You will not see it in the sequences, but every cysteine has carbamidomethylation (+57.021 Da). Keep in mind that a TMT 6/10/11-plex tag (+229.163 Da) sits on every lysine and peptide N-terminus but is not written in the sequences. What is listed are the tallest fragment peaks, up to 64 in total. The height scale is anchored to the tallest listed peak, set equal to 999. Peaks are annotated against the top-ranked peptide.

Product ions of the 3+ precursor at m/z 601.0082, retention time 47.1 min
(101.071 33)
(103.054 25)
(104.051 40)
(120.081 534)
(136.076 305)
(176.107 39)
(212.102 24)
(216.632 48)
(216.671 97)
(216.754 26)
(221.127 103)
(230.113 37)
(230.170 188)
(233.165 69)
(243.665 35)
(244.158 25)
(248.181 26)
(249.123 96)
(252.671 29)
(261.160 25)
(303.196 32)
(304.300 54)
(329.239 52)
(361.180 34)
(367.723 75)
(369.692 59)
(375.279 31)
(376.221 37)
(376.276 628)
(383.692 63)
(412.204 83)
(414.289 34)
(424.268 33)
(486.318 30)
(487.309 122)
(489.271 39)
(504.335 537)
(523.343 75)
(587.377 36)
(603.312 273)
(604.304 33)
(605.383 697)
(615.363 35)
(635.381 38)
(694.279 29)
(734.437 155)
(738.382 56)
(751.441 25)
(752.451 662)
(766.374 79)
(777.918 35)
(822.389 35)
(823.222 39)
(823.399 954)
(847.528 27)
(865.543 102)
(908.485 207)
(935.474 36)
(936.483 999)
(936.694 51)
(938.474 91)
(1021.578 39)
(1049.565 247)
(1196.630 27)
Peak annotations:
m/z 101.071: immonium Q
m/z 120.081: immonium F
m/z 136.076: immonium Y
m/z 212.102: TQ-H2O internal
m/z 221.127: FT-CO internal
m/z 230.113: TQ internal
m/z 230.170: cleaved tag
m/z 233.165: IF-CO internal
m/z 244.158: y(2)-NH3^2
m/z 249.123: FT internal
m/z 252.671: y(2)^2
m/z 261.160: IF internal
m/z 303.196: y(3)^2
m/z 329.239: b(1)
m/z 367.723: y(4)-H2O^2
m/z 376.276: y(1)
m/z 424.268: y(5)-H2O^2
m/z 487.309: y(2)-NH3
m/z 489.271: b(2)
m/z 504.335: y(2)
m/z 587.377: y(3)-H2O
m/z 603.312: b(3)
m/z 605.383: y(3)
m/z 734.437: y(4)-H2O
m/z 738.382: a(4)
m/z 752.451: y(4)
m/z 766.374: b(4)
m/z 823.399: b(5)
m/z 847.528: y(5)-H2O
m/z 865.543: y(5)
m/z 908.485: a(6)
m/z 936.483: b(6)
m/z 1021.578: a(7)
m/z 1049.565: b(7)
m/z 1196.630: b(8)
Hits:
  VCNYGLIFTQK (99%)
Mods: only the fixed ones | Monoisotopic mass: 1800.0010 Da | Organism: Rattus norvegicus | Observed mass: 1800.003 Da | Order not shown by the fragments: none

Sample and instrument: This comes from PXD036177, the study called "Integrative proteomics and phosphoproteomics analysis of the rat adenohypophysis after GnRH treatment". Species sampled: Rattus norvegicus. Recorded for this sample: material: adenohypophysis; multiplexed conditions: negative control and GnRH (gonadorelin) treated. Digestion was done with trypsin. Fragmentation was carried out by HCD, with Q Exactive HF as the instrument.